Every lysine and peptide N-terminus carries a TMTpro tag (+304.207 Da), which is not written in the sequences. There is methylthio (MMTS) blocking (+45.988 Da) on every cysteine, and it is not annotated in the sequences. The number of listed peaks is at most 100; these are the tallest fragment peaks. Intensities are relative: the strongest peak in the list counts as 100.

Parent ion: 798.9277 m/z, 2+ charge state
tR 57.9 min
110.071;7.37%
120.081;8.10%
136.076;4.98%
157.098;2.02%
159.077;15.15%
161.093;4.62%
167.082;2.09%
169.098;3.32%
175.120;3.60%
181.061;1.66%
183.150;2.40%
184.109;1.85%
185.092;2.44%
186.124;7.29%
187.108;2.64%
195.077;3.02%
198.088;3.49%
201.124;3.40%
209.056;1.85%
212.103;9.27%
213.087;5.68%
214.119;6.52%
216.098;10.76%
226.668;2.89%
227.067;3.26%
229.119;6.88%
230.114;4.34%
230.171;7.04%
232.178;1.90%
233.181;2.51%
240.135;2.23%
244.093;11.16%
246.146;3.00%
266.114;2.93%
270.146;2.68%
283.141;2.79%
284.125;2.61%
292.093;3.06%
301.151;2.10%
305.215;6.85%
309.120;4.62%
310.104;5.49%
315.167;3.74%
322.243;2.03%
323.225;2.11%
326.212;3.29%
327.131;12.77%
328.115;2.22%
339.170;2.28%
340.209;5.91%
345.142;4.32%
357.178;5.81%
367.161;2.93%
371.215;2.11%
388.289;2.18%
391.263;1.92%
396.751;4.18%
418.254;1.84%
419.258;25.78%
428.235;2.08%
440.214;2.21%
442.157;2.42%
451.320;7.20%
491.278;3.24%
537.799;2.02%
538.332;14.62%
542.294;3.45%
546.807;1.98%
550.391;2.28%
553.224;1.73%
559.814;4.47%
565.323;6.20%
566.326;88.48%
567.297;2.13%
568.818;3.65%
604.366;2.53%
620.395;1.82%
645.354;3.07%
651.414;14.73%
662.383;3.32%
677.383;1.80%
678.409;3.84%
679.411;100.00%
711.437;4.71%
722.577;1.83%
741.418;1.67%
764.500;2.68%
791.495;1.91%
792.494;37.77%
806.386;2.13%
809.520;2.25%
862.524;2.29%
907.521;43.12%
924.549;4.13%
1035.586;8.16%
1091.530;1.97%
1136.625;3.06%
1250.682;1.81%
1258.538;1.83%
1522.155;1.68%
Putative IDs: {"NFILDQTNVSAA": 0.99}
Mods: only the fixed ones; Monoisotopic mass: 1595.8480 Da; Explained intensity: 69%; Bonds covered: 9 of 11; Species: Homo sapiens
Ion assignments: Imm-F = 120.081, int(SA) = 159.077, y2 = 161.093, int(VS-H2O) = 169.098, int(NV-CO) = 186.124, int(VS) = 187.108, int(TN-H2O) = 198.088, int(LD-CO) = 201.124, int(NV) = 214.119, int(TN) = 216.098, int(LD) = 229.119, y3-H2O = 230.114, int(DQ) = 244.093, int(NVS-H2O) = 283.141, int(NVS) = 301.151, cleaved tag = 305.215, int(TNV) = 315.167, int(DQT-H2O) = 327.131, int(DQT) = 345.142, int(LDQ) = 357.178, a1 = 391.263, b1 = 419.258, a2 = 538.332, b2 = 566.326, a3 = 651.414, b3-NH3 = 662.383, b3 = 679.411, a4 = 764.500, b4 = 792.494, b5 = 907.521, b6 = 1035.586, b7 = 1136.625, b8 = 1250.682

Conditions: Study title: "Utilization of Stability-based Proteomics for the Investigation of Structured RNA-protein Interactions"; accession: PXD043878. organism=Homo sapiens. Sample conditions: strain: LNCaP; material: nuclear lysate. Proteolysis: trypsin. Recorded with HCD fragmentation (instrument: Orbitrap Exploris 480).